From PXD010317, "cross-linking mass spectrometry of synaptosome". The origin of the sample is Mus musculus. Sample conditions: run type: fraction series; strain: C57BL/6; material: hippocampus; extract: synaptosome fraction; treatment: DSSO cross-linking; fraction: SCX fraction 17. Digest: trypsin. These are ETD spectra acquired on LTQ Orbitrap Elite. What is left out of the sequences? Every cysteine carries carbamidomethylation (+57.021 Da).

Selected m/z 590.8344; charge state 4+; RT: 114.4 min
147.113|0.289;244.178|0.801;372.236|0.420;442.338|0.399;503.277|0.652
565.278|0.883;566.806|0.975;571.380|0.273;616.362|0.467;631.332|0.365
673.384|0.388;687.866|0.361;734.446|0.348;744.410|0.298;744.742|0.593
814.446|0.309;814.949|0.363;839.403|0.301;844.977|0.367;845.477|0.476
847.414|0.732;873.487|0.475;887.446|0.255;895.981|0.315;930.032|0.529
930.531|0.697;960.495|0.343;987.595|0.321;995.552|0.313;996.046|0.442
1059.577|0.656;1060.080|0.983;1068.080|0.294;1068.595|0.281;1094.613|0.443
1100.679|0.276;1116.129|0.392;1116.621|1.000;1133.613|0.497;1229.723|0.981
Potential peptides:
* LIVVEYRPLEQPHPGIMQLK (prob. 99%)
Elemental formula: C109H178N28O28S
Calculated mass: 2359.3086 Da
Error: -0.0 ppm
Backbone bonds with an ion: 12 of 19
Neutral mass: 2359.308 Da
Assignments:
147.113,y1
244.178,z2
372.236,z3
442.338,c4
503.277,z4
566.806,z10++
571.380,c5
616.362,z5
631.332,z11++
673.384,z6
687.866,z12++
734.446,c6
744.410,c19+++
744.742,c19+++ 13C
814.446,z14++
814.949,z14++ 13C
844.977,c14++
845.477,c14++ 13C
873.487,c15++
895.981,z15++
930.032,c16++
930.531,c16++ 13C
960.495,z16++
987.595,c8
995.552,c17++
996.046,c17++ 13C
1059.577,c18++
1060.080,c18++ 13C
1100.679,c9
1116.129,c19++
1133.613,z10+H
1229.723,c10